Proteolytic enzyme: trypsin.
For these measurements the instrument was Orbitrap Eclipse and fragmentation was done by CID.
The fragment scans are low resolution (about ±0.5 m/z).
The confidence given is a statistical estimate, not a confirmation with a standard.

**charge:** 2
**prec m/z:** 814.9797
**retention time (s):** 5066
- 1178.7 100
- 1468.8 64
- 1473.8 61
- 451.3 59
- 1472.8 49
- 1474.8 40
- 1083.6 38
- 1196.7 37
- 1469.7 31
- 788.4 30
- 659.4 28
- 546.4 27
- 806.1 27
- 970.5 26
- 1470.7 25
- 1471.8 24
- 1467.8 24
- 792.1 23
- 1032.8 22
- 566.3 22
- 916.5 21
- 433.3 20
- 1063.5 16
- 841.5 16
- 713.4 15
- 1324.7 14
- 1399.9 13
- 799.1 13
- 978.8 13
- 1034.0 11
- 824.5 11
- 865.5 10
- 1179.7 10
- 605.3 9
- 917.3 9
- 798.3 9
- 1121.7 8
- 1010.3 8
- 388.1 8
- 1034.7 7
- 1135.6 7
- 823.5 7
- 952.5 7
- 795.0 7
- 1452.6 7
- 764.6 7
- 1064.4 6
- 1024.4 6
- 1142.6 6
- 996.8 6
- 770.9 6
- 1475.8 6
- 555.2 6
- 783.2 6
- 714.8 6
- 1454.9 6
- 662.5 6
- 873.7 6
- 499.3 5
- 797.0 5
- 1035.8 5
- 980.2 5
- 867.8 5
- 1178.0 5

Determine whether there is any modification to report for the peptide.
Yes, it carries a TMTpro tag on the N-terminus and a TMTpro tag on K8.

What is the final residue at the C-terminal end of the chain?
It is lysine (K).

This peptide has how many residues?
8 residues in total.

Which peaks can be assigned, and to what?
451.3 (y1 +K[TMTpro]), 566.3 (y2 +D), 713.4 (y3 +F), 841.5 (y4 +Q), 970.5 (y5 +E), 1083.6 (y6 +L), 1196.7 (y7 +L), 433.3 (b1 +[TMTpro]-Q), 546.4 (b2 +L), 659.4 (b3 +L), 788.4 (b4 +E), 916.5 (b5 +Q), 1063.5 (b6 +F), 1178.7 (b7 +D), 823.5 (y4-H2O), 952.5 (y5-H2O), 806.1 (precursor-H2O(2+)), 1064.4 (b6 M+1), 1179.7 (b7 M+1)

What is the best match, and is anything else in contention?
[TMTpro]-QLLEQFDK[TMTpro]
Confidence: high, 99%